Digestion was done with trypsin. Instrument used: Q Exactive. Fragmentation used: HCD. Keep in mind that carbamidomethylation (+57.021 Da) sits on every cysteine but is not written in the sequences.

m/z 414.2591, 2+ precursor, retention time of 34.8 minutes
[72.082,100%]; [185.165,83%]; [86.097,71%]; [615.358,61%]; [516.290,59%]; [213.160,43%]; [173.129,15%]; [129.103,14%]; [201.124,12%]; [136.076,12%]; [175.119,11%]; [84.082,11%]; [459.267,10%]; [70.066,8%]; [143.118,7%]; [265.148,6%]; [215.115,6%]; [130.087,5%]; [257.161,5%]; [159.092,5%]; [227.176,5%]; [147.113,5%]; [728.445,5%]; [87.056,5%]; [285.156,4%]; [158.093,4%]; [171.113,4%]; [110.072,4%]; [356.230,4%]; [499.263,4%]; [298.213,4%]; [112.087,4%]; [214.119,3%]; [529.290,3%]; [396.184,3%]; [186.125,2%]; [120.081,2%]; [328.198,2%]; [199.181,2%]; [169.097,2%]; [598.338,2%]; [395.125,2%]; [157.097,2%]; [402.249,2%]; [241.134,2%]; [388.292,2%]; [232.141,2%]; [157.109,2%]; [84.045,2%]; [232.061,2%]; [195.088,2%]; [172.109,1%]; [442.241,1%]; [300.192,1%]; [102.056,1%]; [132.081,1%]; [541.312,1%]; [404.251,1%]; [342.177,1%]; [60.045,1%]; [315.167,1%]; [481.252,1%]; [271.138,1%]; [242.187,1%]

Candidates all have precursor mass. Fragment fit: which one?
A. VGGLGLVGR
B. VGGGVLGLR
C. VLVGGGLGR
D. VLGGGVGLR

Candidate C. The b and y ions that match come to 5 for A, 5 for B, 8 for C and 4 for D.

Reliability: 0.99
What each peak is: 72.082 [imm V], 86.097 [imm L/I], 112.087 [imm R-17], 129.103 [internal-VG-28], 143.118 [internal-GL-28], 157.097 [internal-VG], 157.109 [y1-18], 158.093 [y1-17], 171.113 [internal-GL], 175.119 [y1], 185.165 [a2], 213.160 [b2], 214.119 [internal-VGG], 215.115 [y2-17], 232.141 [y2], 285.156 [internal-GGGL], 328.198 [y3-17], 402.249 [y4], 442.241 [y5-17], 459.267 [y5], 499.263 [y6-17], 516.290 [y6], 598.338 [y7-17], 615.358 [y7], 728.445 [y8]